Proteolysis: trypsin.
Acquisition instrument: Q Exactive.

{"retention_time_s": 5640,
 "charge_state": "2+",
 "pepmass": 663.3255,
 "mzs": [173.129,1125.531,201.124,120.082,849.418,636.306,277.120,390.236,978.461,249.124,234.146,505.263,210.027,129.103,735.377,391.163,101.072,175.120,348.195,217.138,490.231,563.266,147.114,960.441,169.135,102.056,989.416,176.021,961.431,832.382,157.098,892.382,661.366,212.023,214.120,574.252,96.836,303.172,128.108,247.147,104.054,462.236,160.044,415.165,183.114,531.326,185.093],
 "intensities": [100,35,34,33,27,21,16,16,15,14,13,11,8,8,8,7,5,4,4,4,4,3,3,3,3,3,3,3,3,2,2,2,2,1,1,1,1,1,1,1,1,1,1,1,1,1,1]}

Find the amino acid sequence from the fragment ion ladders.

Precursor record: m/z 663.3255 | charge 2+ | neutral mass 1324.636 Da.

y ladder (C-terminus first), start = water + proton (19.018):
y1 147.114: +128.096 = K
y2 234.146: +87.032 = S
y(n) 390.236: +156.090 = a mass that would fit R, or G + V
y(n) 505.263: +115.027 = D
y(n) 636.306: +131.043 = M
y(n) 735.377: +99.071 = V
y(n) 849.418: +114.041 = N
y(n) 978.461: +129.043 = E
y(n) 1125.531: +147.070 = F
Last y -> MH+ (whole peptide): 200.11 = a mass that would fit L/I + S, or T + V

Series: b; read from: N-terminus; start: a proton (1.007):
b2 201.124: +200.117 = a mass that would fit L/I + S, or T + V
b3 348.195: +147.071 = F

Putting the steps together: (200.117 Da)FENVMD(156.090 Da)SK. This is not a full sequence.

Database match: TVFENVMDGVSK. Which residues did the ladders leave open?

200.117 Da is TV, whose residues add up to 200.116.
156.090 Da is GV, whose residues add up to 156.090.
Total: 1324.633 Da calculated, 1324.636 Da from the precursor.

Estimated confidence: 0.99
Labelled peaks:
102.056  E immonium
104.054  M immonium
120.082  F immonium
129.103  y1-H2O
147.114  y1
157.098  int. GV
173.129  a2
183.114  b2-H2O
201.124  b2
214.120  int. NV
234.146  y2
247.147  int. VF
249.124  int. FE-CO
277.120  int. FE
348.195  b3
390.236  y4
391.163  int. FEN
490.231  int. VFEN
505.263  y5
563.266  y10(2+)
574.252  b5-NH3
636.306  y6
735.377  y7
849.418  y8
961.431  y9-NH3
978.461  y9
1125.531  y10